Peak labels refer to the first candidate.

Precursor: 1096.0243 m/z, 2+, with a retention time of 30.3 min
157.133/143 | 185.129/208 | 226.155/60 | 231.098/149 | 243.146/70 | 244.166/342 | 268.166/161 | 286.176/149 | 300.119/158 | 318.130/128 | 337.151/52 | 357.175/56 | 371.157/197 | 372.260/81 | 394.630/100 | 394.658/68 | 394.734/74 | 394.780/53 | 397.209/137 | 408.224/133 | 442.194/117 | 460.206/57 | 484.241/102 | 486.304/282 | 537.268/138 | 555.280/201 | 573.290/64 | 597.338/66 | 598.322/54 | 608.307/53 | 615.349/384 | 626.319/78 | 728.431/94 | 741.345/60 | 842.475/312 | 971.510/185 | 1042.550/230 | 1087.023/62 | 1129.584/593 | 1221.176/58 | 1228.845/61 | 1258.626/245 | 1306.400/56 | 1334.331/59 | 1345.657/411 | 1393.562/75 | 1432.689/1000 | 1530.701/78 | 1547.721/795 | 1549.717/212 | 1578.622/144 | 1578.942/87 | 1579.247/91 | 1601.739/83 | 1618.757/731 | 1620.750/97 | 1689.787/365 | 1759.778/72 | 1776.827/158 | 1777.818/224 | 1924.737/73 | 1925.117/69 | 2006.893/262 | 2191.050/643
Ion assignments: 244.166 y2 +PK | 372.260 y3 +K | 486.304 y4 +N | 615.349 y5 +E | 728.431 y6 +I | 842.475 y7 +N | 971.510 y8 +E | 1042.550 y9 +A | 1129.584 y10 +S | 1258.626 y11 +E | 1345.657 y12 +S | 1432.689 y13 +S | 1547.721 y14 +D | 1618.757 y15 +A | 1689.787 y16 +A | 1776.827 y17 +S | 185.129 b2 +AL | 286.176 b3 +T | 573.290 b6 +ESA | 226.155 y2-H2O | 597.338 y5-H2O | 598.322 y5-NH3 | 1530.701 y14-NH3 | 1601.739 y15-NH3 | 268.166 b3-H2O | 397.209 b4-H2O | 484.241 b5-H2O | 555.280 b6-H2O | 626.319 b7-H2O | 741.345 b8-H2O | 157.133 a2 | 1087.023 prec-H2O++ | 2191.050 prec | 231.098 internal TE | 243.146 internal NK | 300.119 internal TES-H2O | 318.130 internal TES | 357.175 internal ENI | 1777.818 y17 13C
Leading candidate: ALTESAADSSESAENIENKPK
How sure: 0.99
PTMs: none; Chemical formula: C89H147N25O39; Error: +2.4 ppm; Bonds covered: 18 of 20; Protein match: Transcription termination factor Rho (rho, A0A0B7H1W5)

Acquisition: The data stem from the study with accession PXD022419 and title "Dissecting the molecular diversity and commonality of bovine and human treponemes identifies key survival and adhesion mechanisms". Proteolysis: trypsin. Recorded on Q Exactive.